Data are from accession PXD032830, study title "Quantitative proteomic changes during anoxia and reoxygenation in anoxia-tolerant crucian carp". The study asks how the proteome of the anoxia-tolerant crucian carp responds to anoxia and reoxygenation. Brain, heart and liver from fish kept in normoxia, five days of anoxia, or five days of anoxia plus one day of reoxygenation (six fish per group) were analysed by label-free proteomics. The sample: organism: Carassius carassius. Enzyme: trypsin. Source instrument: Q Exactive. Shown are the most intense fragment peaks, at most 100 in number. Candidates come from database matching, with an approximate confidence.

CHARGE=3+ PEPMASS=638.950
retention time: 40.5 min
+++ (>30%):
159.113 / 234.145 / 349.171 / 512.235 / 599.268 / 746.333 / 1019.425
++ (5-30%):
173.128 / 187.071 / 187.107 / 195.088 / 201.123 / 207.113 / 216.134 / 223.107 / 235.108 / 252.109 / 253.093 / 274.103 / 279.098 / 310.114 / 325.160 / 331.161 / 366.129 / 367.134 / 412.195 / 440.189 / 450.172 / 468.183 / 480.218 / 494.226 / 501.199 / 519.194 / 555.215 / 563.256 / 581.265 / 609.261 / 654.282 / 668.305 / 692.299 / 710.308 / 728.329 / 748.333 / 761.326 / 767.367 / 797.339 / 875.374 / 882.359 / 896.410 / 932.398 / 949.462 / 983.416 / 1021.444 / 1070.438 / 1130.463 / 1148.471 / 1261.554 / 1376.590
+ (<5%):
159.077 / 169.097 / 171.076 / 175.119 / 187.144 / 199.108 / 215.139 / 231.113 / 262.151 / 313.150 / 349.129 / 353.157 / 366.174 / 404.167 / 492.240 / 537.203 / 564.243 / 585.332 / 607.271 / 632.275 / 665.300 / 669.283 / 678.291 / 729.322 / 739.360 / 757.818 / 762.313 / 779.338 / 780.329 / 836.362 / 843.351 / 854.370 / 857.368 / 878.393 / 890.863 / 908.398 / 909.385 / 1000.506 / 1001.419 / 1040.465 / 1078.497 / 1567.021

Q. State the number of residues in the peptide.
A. 18 residues long.

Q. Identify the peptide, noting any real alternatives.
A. VSTGGHDLESGEFSYDSK
Chance of being right: 0.99

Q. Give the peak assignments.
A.
ion	m/z
y2	234.145
y5	599.268
y6	746.333
y3	349.171
y4	512.235
y9	1019.425
a2	159.113
y8	932.398
int GGHD	367.134
y12	1376.590
y10	1148.471
int HD	253.093
b2	187.107
y11	1261.554
y2-H2O	216.134
int SYD	366.129
int GHD	310.114
int GE	187.071
y7	875.374
y4-H2O	494.226
b7	654.282
int YD	279.098
int ESG	274.103
b8	767.367
y6-H2O	728.329
b9	896.410
int FS	235.108
y10-H2O	1130.463
int FS-CO	207.113
int GGH	252.109
int GH	195.088
y3-H2O	331.161
b9-H2O	878.393
int HDL	366.174
int TGGH	353.157
y9-H2O	1001.419
b11	1040.465
int TG	159.077
y7-H2O	857.368
b2-H2O	169.097

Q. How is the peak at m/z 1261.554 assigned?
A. m/z 1261.554 is identified as y11, representing the last 11 residues (LESGEFSYDSK), charge 1+.